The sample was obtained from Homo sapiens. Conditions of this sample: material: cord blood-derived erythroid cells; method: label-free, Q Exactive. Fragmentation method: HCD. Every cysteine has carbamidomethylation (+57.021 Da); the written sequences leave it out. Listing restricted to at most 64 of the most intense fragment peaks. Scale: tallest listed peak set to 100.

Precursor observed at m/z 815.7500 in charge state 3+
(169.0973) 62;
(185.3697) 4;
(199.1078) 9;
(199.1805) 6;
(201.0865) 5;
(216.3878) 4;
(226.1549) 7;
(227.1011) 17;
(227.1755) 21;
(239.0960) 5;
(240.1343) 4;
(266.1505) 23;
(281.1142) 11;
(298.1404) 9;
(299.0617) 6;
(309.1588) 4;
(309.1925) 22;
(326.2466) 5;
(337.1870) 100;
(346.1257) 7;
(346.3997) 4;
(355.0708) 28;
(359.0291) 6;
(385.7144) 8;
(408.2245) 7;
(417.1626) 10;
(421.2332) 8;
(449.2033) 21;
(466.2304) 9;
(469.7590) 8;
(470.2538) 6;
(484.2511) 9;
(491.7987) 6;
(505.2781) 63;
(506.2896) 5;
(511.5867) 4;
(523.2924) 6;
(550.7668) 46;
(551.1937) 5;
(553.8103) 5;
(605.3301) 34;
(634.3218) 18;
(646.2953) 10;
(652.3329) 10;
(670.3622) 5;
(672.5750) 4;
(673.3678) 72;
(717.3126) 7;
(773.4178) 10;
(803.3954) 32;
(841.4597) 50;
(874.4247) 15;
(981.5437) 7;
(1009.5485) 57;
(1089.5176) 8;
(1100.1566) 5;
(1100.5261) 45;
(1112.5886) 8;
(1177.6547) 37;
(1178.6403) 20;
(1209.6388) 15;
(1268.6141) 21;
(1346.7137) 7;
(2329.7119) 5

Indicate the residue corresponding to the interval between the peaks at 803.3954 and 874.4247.
Difference 71.0293, in line with alanine (A) (residue mass 71.0371).

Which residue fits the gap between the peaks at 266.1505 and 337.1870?
Peak-to-peak difference 71.0365; matches alanine (A), residue mass 71.0371.

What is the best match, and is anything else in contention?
{"PAPAPAPAPAPAPAPAPEAPKEPAFD": "99%"}

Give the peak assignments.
{"b2": 169.0973, "int. PE-CO": 199.1078, "int. EA": 201.0865, "int. PK": 226.1549, "int. PE": 227.1011, "int. APA": 240.1343, "b3": 266.1505, "y2": 281.1142, "int. APE": 298.1404, "a4": 309.1925, "b4": 337.1870, "y4": 449.2033, "int. PAPEA": 466.2304, "b6": 505.2781, "int. PEAPK": 523.2924, "y10^2": 550.7668, "int. PEAPKE": 652.3329, "b8": 673.3678, "y7": 803.3954, "b10": 841.4597, "y8": 874.4247, "b12": 1009.5485, "y10": 1100.5261, "y12": 1268.6141}

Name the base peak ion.
The ion observed at m/z 337.1870 is b4. It represents the first 4 residues (PAPA), charge 1+.